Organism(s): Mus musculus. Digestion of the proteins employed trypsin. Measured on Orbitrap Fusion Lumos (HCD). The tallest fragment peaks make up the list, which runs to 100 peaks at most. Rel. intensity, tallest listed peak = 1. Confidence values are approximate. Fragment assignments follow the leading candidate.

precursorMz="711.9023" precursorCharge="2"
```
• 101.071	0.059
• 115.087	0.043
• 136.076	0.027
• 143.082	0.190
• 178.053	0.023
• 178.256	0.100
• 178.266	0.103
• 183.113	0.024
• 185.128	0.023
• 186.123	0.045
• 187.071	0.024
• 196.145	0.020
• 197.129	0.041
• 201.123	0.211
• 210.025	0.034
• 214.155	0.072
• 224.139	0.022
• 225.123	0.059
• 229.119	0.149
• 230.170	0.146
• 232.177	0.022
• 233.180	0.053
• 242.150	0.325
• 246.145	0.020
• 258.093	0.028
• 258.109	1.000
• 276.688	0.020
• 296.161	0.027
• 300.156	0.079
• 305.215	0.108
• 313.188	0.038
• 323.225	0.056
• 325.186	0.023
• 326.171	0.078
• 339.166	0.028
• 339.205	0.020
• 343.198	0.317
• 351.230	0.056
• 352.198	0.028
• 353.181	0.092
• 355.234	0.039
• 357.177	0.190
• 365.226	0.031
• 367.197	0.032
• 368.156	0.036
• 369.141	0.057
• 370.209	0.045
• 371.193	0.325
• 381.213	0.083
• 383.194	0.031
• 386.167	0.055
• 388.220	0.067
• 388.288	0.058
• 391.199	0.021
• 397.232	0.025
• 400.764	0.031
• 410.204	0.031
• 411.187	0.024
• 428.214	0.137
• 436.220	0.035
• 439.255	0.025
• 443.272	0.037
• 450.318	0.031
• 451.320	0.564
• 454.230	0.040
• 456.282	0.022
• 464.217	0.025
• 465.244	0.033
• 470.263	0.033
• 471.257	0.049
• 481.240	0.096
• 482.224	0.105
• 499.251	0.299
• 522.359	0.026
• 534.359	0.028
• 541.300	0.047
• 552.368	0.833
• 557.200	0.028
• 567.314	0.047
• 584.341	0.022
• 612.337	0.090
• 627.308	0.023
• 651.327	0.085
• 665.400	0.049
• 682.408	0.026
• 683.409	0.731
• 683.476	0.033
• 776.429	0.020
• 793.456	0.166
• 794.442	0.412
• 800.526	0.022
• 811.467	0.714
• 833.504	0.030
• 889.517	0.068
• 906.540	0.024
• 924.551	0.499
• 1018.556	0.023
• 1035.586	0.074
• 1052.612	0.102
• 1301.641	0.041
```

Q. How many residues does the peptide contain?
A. Number of residues: 10.

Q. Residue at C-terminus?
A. Lysine [K].

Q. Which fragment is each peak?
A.
m/z 451.320: y1 +K[TMTpro]
m/z 552.368: y2 +T
m/z 683.409: y3 +M
m/z 811.467: y4 +Q
m/z 924.551: y5 +I
m/z 1052.612: y6 +Q
m/z 143.082: b2 +AA
m/z 258.109: b3 +D
m/z 371.193: b4 +L
m/z 499.251: b5 +Q
m/z 612.337: b6 +I
m/z 534.359: y2-H2O
m/z 665.400: y3-H2O
m/z 793.456: y4-H2O
m/z 794.442: y4-NH3
m/z 906.540: y5-H2O
m/z 1035.586: y6-NH3
m/z 353.181: b4-H2O
m/z 481.240: b5-H2O
m/z 482.224: b5-NH3
m/z 115.087: a2
m/z 343.198: a4
m/z 471.257: a5
m/z 584.341: a6
m/z 187.071: int(AD)
m/z 201.123: int(DL-CO)
m/z 214.155: int(LQ-CO)
m/z 229.119: int(DL)
m/z 242.150: int(LQ)
m/z 300.156: int(ADL)
m/z 355.234: int(LQI)
m/z 357.177: int(DLQ)
m/z 370.209: int(QIQ)
m/z 428.214: int(ADLQ)
m/z 470.263: int(DLQI)
m/z 101.071: imm(Q)
m/z 305.215: cleaved tag

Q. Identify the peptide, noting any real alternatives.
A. AADLQIQMTK[TMTpro]
Estimated confidence: secure, 99%